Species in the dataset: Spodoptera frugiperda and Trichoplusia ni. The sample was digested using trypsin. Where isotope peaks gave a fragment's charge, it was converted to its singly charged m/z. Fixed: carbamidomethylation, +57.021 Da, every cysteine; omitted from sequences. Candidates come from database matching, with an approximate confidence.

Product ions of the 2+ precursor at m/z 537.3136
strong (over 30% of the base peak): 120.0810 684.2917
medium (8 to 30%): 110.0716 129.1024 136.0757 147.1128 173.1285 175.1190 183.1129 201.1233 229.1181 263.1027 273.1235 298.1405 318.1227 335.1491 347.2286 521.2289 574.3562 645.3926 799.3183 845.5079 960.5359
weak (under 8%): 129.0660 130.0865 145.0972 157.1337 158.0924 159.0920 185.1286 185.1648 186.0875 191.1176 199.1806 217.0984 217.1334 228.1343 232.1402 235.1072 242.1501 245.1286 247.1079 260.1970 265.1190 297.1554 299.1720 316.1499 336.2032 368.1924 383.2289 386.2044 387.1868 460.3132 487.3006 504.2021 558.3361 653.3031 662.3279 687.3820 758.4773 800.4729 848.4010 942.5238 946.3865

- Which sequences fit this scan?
  IDSLANLSLK
Estimated probability: 99%

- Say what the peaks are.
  {"129.1024": "y_1-H2O", "130.0865": "y_1-NH3", "147.1128": "y_1", "201.1233": "a_2", "229.1181": "b_2", "260.1970": "y_2", "298.1405": "b_3-H2O", "299.1720": "internal LAN", "316.1499": "b_3", "347.2286": "y_3", "386.2044": "internal SLAN", "387.1868": "internal DSLA", "460.3132": "y_4", "574.3562": "y_5", "645.3926": "y_6", "758.4773": "y_7", "845.5079": "y_8", "942.5238": "y_9-H2O", "960.5359": "y_9"}

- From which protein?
  SFRICE_021292 (SFRICE_021292, A0A2H1VYA7, Spodoptera frugiperda), residues 205 to 214 (shared; other genes: 1).

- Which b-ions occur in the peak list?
  b2 and b3.